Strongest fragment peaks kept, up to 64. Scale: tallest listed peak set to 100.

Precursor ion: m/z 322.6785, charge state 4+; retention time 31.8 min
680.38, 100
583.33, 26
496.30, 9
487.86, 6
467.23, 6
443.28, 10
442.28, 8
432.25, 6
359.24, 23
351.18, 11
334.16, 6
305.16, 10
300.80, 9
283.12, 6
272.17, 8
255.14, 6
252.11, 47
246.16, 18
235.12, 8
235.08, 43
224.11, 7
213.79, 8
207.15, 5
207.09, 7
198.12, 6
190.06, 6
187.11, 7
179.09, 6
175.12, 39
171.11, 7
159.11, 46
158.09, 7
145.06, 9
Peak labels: GS internal = 145.06, y1-NH3 = 158.09, SV-CO internal = 159.11, b2 = 171.11, y1 = 175.12, SV internal = 187.11, NH-CO internal = 224.11, HP internal = 235.12, y2 = 246.16, NH internal = 252.11, y3 = 359.24, y4 = 496.30, y5 = 583.33, y6 = 680.38
Ranked matches:
- LGSVNHPSHLAR 99%
Mods: none; Molecular formula: C55H90N20O16; Calculated monoisotopic mass: 1286.6844 Da; Share of listed intensity explained: 67%; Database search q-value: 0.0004; Protein match: Alpha-methylacyl-CoA racemase (Amacr, P70473); Protein positions: 37-48; Protein's organism: Rattus norvegicus; Residues the ladder does not order: L1-G2, S3-H6

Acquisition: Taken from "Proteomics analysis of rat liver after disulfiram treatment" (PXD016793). Taxon: Rattus norvegicus. Sample details: strain: Sprague-Dawley; material: liver; treatment: none (standard diet alone); dose: 0 mg/kg body weight; medium: standard diet; time: 12 weeks. Proteins were subjected to digestion with trypsin. Instrument: Q Exactive (fragmentation by HCD).